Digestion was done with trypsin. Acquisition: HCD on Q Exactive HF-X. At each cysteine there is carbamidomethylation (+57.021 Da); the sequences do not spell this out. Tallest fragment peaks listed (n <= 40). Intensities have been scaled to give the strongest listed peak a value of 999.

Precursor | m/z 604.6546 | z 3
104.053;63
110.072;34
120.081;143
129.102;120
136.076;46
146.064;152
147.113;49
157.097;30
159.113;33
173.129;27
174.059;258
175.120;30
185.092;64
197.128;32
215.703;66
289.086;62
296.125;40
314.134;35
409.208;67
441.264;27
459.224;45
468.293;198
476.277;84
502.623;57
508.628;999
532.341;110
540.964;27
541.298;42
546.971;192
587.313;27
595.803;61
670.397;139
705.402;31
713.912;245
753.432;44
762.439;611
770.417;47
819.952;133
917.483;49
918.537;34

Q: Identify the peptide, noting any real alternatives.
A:
1) (ac)-MDPSEFKPTPLRVPR [0.99]

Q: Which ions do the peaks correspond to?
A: M immonium 104.05, F immonium 120.08, a1 146.06, internal PS-CO 157.10, b1 174.06, y1 175.12, internal PS 185.09, internal VP 197.13, b2 289.09, internal PSE-H2O 296.13, internal PSE 314.13, y8 2+ 468.29, y12 3+ 476.28, y13 3+ 508.63, y9 2+ 532.34, y14 3+ 546.97, y11 2+ 670.40, y12-NH3 2+ 705.40, y12 2+ 713.91, y13-H2O 2+ 753.43, y13 2+ 762.44, y14 2+ 819.95